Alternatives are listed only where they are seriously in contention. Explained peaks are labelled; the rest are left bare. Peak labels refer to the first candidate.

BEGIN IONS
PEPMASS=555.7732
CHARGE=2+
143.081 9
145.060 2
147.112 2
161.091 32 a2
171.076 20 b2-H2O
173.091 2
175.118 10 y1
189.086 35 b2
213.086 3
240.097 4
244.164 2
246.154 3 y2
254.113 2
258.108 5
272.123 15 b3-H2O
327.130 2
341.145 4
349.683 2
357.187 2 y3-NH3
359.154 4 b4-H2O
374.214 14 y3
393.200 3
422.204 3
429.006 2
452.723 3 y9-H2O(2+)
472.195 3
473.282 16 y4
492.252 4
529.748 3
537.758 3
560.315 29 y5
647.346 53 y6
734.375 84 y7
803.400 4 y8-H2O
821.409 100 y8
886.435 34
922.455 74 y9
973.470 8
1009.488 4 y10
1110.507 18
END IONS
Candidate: TSTSSSSVQAR (0.99)
PTMs: none; Molecular formula: C42H75N15O20; Calculated monoisotopic mass: 1109.5313 Da; Mass error: +0.5 ppm; Cleavages seen: 10 of 10; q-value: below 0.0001; Protein: Apoptotic chromatin condensation inducer in the nucleus (ACIN1, Q9UKV3); Residues: 697-707; Residues the ladder does not order: none

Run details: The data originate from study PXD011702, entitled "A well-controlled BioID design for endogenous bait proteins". organism=Homo sapiens. The study develops a BioID proximity-labelling design for endogenous p53 in which a T2A-BirA* module is knocked into the TP53 locus and a base editor converts T2A cleavage into a p53-BirA* fusion, giving isogenic control and bait populations. Endogenous-design samples are compared with forced overexpression of p53-BirA* and parental controls by label-free quantification after doxorubicin treatment, in biological triplicate. Conditions of this sample: strain: HCT116; material: cells; treatment: doxorubicin and biotin; dose: doxorubicin 1 µM; biotin 50 µM; time: 24 h; medium: McCoy's 5A with dialyzed FBS; extract: streptavidin enrichment of biotinylated proteins. Protease used: trypsin. Instrument | Q Exactive. The software merged each recognised isotope cluster into one peak at charge 1.